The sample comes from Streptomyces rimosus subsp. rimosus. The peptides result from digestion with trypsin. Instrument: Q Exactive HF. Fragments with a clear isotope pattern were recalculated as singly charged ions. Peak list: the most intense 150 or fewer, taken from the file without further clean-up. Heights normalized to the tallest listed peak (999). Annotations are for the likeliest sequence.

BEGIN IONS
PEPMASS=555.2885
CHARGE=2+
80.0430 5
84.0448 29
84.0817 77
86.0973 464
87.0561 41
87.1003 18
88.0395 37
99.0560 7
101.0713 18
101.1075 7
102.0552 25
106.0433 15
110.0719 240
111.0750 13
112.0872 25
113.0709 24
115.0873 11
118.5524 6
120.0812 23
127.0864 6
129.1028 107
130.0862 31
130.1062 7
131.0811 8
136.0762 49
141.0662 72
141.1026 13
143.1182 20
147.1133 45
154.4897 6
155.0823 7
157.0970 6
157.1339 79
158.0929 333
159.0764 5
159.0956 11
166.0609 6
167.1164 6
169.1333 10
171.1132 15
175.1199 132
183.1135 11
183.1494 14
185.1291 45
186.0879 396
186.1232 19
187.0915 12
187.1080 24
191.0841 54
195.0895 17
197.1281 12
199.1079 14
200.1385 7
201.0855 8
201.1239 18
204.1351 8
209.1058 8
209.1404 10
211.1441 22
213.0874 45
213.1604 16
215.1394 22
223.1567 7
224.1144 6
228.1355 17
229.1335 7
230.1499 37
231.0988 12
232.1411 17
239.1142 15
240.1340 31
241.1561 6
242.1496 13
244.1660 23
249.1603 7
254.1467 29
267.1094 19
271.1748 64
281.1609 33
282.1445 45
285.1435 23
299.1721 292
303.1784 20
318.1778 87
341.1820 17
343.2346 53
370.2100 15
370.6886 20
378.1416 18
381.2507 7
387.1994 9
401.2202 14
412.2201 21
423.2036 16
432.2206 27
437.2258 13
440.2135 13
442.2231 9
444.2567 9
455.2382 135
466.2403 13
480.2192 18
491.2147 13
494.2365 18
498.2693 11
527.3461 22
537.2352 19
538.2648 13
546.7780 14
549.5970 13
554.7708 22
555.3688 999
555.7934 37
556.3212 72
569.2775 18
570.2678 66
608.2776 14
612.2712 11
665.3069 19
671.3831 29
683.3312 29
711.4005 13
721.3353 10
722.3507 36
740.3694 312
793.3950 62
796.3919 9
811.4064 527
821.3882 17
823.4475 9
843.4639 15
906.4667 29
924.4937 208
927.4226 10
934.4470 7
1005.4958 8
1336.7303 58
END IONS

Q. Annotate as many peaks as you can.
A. y9 at 811.4064; Imm-L/I at 86.0973; b2 at 186.0879; a2 at 158.0929; y8 at 740.3694; b3 at 299.1721; Imm-H at 110.0719; y10 at 924.4937; y5 at 455.2382; y1-H2O at 129.1028; y4 at 318.1778; internal AL-CO at 157.1339; Imm-K-NH3 at 84.0817; y6 at 570.2678; a3 at 271.1748; y9-H2O at 793.3950; b3-NH3 at 282.1445; y1 at 147.1133; internal AL at 185.1291; a1 at 87.0561; Imm-D at 88.0395; b3-H2O at 281.1609; y1-NH3 at 130.0862; y2-NH3 at 187.1080; y8²⁺ at 370.6886; internal GL-CO at 143.1182; y2-H2O at 186.1232; Imm-L/I iso1 at 87.1003; internal HG at 195.0895; internal GL at 171.1132; b4 at 370.2100; parent-NH3²⁺ at 546.7780; Imm-H iso1 at 111.0750; internal LAG at 242.1496; b2 iso1 at 187.0915; a2 iso1 at 159.0956; y11²⁺ at 498.2693; y2 at 204.1351; Imm-K at 101.1075; y1-H2O iso1 at 130.1062

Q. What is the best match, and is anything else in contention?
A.
* NALAGLDHGGGK [99%]

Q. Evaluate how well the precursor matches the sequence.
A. m/z (calc) = 555.2885; error = -0.1 ppm.

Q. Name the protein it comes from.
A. Valine dehydrogenase (vdh5, A0ABY3Z313), residues 83 to 94.

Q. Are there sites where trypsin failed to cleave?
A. There are none.